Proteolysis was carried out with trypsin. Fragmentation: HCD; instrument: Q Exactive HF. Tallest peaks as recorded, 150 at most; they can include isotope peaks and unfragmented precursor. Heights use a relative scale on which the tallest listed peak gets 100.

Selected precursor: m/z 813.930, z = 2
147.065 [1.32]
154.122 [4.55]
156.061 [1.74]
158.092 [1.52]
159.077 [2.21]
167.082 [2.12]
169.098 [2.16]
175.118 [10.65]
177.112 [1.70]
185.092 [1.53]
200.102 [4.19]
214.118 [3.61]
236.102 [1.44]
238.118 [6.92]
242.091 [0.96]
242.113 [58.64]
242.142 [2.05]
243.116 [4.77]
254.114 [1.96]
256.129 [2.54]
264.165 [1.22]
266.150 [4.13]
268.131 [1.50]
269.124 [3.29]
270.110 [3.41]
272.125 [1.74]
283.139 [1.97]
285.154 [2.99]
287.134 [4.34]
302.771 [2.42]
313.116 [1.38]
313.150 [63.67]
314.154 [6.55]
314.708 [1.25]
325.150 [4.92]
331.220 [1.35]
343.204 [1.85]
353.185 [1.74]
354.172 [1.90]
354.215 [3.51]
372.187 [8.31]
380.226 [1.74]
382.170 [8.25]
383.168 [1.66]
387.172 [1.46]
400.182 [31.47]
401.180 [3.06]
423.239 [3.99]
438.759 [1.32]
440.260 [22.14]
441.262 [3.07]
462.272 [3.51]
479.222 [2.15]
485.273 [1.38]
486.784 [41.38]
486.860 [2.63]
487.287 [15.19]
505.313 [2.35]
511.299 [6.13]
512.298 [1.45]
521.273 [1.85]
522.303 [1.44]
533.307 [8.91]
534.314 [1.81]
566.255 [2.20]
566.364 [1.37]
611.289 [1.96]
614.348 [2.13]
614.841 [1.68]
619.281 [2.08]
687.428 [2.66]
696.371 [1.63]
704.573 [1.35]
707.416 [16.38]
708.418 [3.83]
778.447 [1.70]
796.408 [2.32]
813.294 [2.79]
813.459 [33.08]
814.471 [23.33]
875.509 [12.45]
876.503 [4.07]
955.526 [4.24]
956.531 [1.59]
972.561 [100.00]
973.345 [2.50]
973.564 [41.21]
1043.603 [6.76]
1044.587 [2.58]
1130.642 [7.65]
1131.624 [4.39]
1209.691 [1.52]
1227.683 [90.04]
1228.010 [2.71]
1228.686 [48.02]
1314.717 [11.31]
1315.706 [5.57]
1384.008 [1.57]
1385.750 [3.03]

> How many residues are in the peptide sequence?
17 residues.

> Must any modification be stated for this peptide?
Yes, acetylation on the N-terminus.

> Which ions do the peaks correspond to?
175.12: y1
343.20: y3
440.26: y4
511.30: y5
707.42: y7
875.51: y9
972.56: y10
486.78: y10²⁺
1043.60: y11
522.30: y11²⁺
1227.68: y13
614.35: y13²⁺
1314.72: y14
1385.75: y15
242.11: b2
313.15: b3
400.18: b4
158.09: y1-NH3
423.24: y4-NH3
955.53: y10-NH3
382.17: b4-H2O
479.22: b5-H2O
566.26: b6-H2O
214.12: a2
285.15: a3
372.19: a4
159.08: internal AS
167.08: internal SP-H2O
169.10: internal AP
185.09: internal SP
200.10: internal QA
238.12: internal ASP-H2O
254.11: internal SPS-H2O
256.13: internal ASP
266.15: internal APP
269.12: internal QAS-H2O
272.13: internal SPS
287.13: internal QAS
462.27: internal PPAPV
521.27: internal PSAPPA
533.31: internal PPAPVA
243.12: b2 M+1
314.15: b3 M+1
441.26: y4 M+1
487.29: y10²⁺ M+1
512.30: y5 M+1
534.31: internal PPAPVA M+1
708.42: y7 M+1
956.53: y10-NH3 M+1
973.56: y10 M+1
1228.69: y13 M+1

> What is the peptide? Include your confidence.
[Acetyl]-AQASPSAPPAPVAPPAR
Certainty: 99%
Could also be: none close